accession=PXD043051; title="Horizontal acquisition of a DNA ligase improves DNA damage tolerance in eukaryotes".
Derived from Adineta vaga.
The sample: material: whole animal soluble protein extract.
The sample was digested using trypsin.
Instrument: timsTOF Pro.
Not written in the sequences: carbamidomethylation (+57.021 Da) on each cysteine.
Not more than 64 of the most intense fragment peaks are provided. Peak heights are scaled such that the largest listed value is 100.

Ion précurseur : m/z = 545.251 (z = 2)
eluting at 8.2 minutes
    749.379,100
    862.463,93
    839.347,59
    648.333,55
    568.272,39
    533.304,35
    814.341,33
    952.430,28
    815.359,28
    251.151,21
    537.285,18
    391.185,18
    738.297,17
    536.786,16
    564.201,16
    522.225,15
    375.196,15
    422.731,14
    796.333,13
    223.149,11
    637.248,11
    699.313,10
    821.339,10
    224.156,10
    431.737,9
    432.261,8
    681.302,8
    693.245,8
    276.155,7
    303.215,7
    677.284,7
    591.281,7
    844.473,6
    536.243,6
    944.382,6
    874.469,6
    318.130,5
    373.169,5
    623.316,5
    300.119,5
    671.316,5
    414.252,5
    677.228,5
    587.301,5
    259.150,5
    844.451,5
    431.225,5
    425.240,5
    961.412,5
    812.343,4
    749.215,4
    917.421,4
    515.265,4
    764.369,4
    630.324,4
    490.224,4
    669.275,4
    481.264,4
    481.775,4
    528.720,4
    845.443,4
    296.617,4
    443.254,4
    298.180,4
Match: unknown